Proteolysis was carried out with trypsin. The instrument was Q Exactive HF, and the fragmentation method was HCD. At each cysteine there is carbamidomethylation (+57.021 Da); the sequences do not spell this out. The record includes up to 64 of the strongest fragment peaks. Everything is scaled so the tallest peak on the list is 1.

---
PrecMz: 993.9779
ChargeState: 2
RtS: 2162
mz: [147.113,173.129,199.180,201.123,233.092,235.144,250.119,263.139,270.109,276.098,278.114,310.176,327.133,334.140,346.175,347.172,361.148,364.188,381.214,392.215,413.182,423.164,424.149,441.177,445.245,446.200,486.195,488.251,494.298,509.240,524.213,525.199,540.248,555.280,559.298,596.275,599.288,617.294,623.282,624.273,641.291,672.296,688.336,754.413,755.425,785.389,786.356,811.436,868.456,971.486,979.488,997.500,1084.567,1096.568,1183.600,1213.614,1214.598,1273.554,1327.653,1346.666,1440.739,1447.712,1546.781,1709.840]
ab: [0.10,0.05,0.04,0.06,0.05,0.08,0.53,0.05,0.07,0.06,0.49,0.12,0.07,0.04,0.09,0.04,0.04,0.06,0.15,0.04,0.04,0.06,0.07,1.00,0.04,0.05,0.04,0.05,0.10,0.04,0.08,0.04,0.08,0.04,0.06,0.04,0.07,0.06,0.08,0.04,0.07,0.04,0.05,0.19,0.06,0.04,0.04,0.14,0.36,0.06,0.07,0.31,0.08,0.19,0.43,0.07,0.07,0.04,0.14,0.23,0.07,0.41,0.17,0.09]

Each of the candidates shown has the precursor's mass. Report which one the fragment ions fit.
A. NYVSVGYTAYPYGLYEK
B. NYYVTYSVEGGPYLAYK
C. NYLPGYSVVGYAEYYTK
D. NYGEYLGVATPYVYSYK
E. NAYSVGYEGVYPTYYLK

The answer is B. Matching b and y ions: 3 for A, 18 for B, 4 for C, 4 for D and 1 for E.

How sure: 99%
Peak assignments:
- 147.113: y1
- 173.129: int(VT-CO)
- 201.123: int(VT)
- 235.144: int(YV-CO)
- 250.119: a2
- 263.139: int(YV)
- 278.114: b2
- 310.176: y2
- 327.133: int(YY)
- 364.188: y3-NH3
- 381.214: y3
- 413.182: a3
- 423.164: b3-H2O
- 424.149: b3-NH3
- 441.177: b3
- 445.245: int(PYLA)
- 494.298: y4
- 540.248: b4
- 623.282: b5-H2O
- 624.273: b5-NH3
- 641.291: b5
- 754.413: y6
- 811.436: y7
- 868.456: y8
- 979.488: y9-H2O
- 997.500: y9
- 1096.568: y10
- 1183.600: y11
- 1346.666: y12
- 1447.712: y13
- 1546.781: y14
- 1709.840: y15